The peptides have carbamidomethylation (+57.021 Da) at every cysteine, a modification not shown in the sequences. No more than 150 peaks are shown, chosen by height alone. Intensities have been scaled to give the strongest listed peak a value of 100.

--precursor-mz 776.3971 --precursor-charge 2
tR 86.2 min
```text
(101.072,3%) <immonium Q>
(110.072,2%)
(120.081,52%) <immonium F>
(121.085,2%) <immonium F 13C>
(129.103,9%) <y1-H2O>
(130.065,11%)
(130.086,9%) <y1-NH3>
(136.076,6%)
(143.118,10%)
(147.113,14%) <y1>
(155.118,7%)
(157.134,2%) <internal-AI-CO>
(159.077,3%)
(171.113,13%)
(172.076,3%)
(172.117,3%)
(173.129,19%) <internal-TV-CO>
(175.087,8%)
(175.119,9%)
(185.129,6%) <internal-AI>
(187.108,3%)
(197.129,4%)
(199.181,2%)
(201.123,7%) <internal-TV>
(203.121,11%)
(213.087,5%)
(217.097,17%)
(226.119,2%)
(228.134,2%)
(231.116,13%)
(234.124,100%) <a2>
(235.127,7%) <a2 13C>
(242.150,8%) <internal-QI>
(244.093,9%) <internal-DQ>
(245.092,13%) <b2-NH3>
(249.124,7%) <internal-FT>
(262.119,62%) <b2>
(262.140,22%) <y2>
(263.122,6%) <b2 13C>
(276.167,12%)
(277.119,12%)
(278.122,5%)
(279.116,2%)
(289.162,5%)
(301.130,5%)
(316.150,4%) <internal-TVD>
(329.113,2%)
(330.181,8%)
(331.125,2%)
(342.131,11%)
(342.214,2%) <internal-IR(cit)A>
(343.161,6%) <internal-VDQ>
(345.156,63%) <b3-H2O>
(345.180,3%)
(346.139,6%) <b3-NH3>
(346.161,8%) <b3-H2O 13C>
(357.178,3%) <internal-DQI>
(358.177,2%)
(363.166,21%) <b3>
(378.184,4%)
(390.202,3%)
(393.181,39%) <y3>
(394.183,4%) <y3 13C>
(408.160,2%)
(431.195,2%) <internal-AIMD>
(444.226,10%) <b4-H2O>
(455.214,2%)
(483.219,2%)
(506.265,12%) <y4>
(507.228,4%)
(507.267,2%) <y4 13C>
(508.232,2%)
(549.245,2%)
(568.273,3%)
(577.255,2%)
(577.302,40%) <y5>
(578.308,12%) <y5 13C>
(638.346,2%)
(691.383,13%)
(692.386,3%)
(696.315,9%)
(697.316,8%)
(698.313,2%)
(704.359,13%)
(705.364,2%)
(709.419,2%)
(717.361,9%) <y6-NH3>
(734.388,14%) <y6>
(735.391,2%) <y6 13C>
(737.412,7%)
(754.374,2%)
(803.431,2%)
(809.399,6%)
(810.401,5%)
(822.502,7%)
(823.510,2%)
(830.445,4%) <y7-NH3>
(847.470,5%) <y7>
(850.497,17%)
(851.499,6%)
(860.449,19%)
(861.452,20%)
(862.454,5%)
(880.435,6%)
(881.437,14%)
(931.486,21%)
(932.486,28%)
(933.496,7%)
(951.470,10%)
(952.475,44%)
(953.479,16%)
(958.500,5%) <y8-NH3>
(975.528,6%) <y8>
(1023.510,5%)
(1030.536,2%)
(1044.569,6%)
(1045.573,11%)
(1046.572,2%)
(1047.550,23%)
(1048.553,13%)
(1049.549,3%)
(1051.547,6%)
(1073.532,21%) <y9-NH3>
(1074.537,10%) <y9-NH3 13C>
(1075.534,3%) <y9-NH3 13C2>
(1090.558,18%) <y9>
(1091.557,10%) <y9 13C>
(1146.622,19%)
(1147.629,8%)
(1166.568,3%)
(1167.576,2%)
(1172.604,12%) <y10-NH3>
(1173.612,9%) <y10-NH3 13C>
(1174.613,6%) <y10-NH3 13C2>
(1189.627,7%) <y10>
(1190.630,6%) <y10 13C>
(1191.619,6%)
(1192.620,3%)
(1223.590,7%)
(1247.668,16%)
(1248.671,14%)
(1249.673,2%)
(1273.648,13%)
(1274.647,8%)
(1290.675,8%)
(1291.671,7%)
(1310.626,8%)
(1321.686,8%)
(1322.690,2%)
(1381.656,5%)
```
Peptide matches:
1. NFTVDQIR(cit)AIMDK (prob. 99%)
PTMs: citrullination on R8
Molecular formula: C67H110N18O22S
Source protein: Elongation factor 2 (EEF2, P13639)
Location: 3-15
Taxon: Homo sapiens
Order taken from the database: N1-F2

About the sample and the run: The analysed material came from Homo sapiens. Acquired with HCD fragmentation.